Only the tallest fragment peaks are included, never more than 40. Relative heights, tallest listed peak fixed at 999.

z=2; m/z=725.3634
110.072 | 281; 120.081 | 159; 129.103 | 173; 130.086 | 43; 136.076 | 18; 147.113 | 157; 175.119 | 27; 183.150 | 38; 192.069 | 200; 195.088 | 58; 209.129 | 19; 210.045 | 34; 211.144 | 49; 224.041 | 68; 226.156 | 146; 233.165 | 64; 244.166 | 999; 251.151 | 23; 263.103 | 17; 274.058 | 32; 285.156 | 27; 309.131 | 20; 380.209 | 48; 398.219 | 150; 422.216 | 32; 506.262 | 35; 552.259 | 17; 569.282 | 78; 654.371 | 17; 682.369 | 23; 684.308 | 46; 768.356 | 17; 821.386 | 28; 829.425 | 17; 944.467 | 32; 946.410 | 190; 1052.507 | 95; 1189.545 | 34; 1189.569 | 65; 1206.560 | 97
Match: FLHGNLFDFDPK
Certainty: 99%
Mods: none; Precursor mass error: +2.3 ppm; Bond coverage: 7 of 11; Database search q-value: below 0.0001; From protein: Isoleucine--tRNA ligase (ileS, Q45477); Protein positions: 653-664; Taxon: Bacillus subtilis; Residues the ladder does not order: F1-L2, G4-N5, F7-D8, F9-D10
Assignments: y1 147.113; y2 244.166; y4 506.262; y6 768.356; y9 1052.507; y10 1189.569; b3 398.219; b5 569.282; b6 682.369; b8 944.467; b10 1206.560; y1-H2O 129.103; y1-NH3 130.086; y2-H2O 226.156; b3-H2O 380.209; b5-NH3 552.259; a2 233.165; a6 654.371; int. HG 195.088; int. LH 251.151; int. FD 263.103; int. GNL 285.156; int. HGN 309.131; int. LHGN 422.216; imm H 110.072; imm F 120.081

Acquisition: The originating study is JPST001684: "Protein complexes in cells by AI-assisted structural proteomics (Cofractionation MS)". The sample material stems from Bacillus subtilis subsp. subtilis str. 168. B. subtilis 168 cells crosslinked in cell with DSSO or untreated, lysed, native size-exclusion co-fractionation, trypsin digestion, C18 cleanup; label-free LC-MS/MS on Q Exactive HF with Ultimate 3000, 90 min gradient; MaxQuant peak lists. The peptides result from digestion with trypsin.